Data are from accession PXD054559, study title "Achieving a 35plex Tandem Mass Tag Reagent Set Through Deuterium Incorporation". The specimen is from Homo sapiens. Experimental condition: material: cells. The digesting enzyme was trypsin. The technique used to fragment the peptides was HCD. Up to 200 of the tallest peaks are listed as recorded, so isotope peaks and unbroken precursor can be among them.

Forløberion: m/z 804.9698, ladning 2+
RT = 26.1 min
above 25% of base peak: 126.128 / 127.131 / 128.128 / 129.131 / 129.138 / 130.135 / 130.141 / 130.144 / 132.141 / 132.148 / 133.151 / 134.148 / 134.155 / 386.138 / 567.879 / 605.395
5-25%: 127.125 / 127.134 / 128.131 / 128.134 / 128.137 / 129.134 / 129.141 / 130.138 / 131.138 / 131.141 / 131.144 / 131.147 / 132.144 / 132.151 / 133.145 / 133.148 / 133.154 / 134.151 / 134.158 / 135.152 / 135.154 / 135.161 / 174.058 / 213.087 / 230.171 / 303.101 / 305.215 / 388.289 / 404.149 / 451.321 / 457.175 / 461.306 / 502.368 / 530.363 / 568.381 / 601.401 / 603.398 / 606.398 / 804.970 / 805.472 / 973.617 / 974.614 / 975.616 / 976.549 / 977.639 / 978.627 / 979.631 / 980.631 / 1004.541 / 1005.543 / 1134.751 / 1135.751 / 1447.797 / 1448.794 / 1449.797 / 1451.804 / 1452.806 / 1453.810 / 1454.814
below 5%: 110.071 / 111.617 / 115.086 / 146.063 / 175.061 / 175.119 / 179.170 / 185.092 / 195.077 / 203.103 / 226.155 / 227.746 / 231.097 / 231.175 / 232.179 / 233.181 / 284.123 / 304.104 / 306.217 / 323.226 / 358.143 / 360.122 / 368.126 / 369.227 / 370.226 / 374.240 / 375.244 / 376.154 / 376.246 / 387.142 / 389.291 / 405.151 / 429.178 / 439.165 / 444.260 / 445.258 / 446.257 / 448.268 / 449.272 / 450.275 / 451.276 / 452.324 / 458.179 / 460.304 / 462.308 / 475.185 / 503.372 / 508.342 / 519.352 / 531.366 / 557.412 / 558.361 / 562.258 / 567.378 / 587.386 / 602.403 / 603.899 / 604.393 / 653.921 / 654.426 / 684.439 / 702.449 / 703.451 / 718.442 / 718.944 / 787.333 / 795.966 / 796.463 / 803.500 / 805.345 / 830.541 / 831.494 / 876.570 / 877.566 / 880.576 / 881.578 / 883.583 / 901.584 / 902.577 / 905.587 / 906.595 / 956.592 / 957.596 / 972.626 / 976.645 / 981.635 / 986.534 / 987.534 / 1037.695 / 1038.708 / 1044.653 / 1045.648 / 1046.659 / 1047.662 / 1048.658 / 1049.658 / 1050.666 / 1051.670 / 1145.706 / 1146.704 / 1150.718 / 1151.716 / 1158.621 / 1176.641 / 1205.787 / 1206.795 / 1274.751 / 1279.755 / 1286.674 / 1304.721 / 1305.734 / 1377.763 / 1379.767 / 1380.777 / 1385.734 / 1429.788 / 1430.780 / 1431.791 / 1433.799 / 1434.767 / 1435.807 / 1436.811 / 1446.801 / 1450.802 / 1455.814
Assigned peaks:
- reporter, 126.128
- reporter, 127.125
- reporter, 127.131
- reporter, 127.134
- reporter, 128.128
- reporter, 128.131
- reporter, 128.134
- reporter, 128.137
- reporter, 129.131
- reporter, 129.134
- reporter, 129.138
- reporter, 129.141
- reporter, 130.135
- reporter, 130.138
- reporter, 130.141
- reporter, 130.144
- reporter, 131.138
- reporter, 131.141
- reporter, 131.144
- reporter, 131.147
- reporter, 132.141
- reporter, 132.144
- reporter, 132.148
- reporter, 132.151
- reporter, 133.145
- reporter, 133.148
- reporter, 133.151
- reporter, 133.154
- reporter, 134.148
- reporter, 134.151
- reporter, 134.155
- reporter, 134.158
- reporter, 135.152
- reporter, 135.154
- reporter, 135.161
- a1, 146.063
- b1, 174.058
- b1 isotope, 175.061
- int ET-CO, 203.103
- int ET-H2O, 213.087
- int ET, 231.097
- b2, 303.101
- b2 isotope, 304.104
- whole tag, 305.215
- whole tag isotope, 306.217
- a3, 376.154
- b3-H2O, 386.138
- b3-H2O isotope, 387.142
- b3, 404.149
- b3 isotope, 405.151
- y1, 451.321
- y1 isotope, 452.324
- b4-H2O, 457.175
- b4-H2O isotope, 458.179
- b4, 475.185
- int PK[TMTpro]-CO, 502.368
- int PK[TMTpro]-CO isotope, 503.372
- y2, 508.342
- y4^2, 519.352
- int PK[TMTpro], 530.363
- int PK[TMTpro] isotope, 531.366
- y5^2, 567.879
- y5^2 isotope, 568.381
- y3-H2O, 587.386
- int APK[TMTpro], 601.401
- int APK[TMTpro] isotope, 602.403
- y6^2, 603.398
- y6^2 isotope, 603.899
- y3, 605.395
- y3 isotope, 606.398
- y7^2, 653.921
- y7^2 isotope, 654.426
- int PK[TMTpro]PG, 684.439
- int TAPK[TMTpro], 702.449
- int TAPK[TMTpro] isotope, 703.451
- y8^2, 718.442
- y8^2 isotope, 718.944
- prec-H2O^2, 795.966
- prec-NH3^2, 796.463
- prec^2, 804.970
- prec^2 isotope, 805.472
- a6, 976.549
- b6-H2O, 986.534
- b6-H2O isotope, 987.534
- b6, 1004.541
- b6 isotope, 1005.543
- y4, 1037.695
- y5, 1134.751
- y5 isotope, 1135.751
- b8, 1158.621
- y6, 1205.787
- y6 isotope, 1206.795
Peptide call: [Acetyl]-METAPK[TMTpro]PGK[TMTpro]
Match probability: 99%
PTMs: acetylation on the N-terminus, a TMTpro tag on K6 and a TMTpro tag on K9 | Theoretical neutral mass: 1607.9202 Da | Mass error: +3.0 ppm | Intensity explained: 81% | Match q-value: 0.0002 | Source protein: WD repeat-containing protein 46 (WDR46, O15213) | Observed mass: 1607.925 Da